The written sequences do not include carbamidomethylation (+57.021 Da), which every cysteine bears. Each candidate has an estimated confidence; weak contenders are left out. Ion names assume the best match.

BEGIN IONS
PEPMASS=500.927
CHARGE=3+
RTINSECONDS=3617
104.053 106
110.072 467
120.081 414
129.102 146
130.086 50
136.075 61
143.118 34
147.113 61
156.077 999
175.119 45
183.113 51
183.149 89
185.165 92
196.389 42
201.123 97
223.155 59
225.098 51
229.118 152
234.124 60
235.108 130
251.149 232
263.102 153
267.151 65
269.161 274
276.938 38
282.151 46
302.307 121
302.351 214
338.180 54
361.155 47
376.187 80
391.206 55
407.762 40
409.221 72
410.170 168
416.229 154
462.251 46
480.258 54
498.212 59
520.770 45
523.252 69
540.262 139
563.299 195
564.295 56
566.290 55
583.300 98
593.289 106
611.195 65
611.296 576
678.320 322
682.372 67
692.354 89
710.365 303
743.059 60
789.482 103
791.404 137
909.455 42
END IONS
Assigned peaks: 156.077 [y1] | 611.296 [b6] | 110.072 [imm(H)] | 120.081 [imm(F)] | 678.320 [y5] | 710.365 [b7] | 269.161 [y2] | 251.149 [b2] | 563.299 [y4] | 410.170 [DFF internal] | 416.229 [y3] | 263.102 [DF internal] | 229.118 [LD internal] | 540.262 [b5] | 791.404 [y6] | 235.108 [DF-CO internal] | 593.289 [b6-H2O] | 104.053 [imm(M)] | 583.300 [a6] | 201.123 [LD-CO internal] | 692.354 [b7-H2O] | 376.187 [LDF internal] | 409.221 [b4] | 523.252 [LDFF internal] | 682.372 [a7] | 223.155 [a2] | 391.206 [b4-H2O] | 338.180 [b3] | 225.098 [HS internal] | 361.155 [SAMA internal] | 282.151 [y4++]
Rank 1: LHSAMAVLDFFLH
Confidence: 99%
Also possible: none close
Elemental formula: C71H105N17O17S; Monoisotopic mass: 1499.7595 Da; Matched intensity: 77%; Bonds covered: 11 of 12; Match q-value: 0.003; Protein match: ornithine carbamoyltransferase (QR46_4600, A0A132NMX2); Protein's organism: Giardia duodenalis; Measured neutral mass: 1499.759 Da; Termini: one end was not made by the enzyme

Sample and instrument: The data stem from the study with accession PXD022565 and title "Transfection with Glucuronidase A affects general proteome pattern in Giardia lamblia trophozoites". Biological source: Giardia duodenalis assemblage B. Experimental condition: strain: WBC6; material: trophozoites; genotype: wild type (untransfected); medium: modified TYI-S-33. Protein digestion was performed with trypsin. Acquisition: HCD on Q Exactive HF.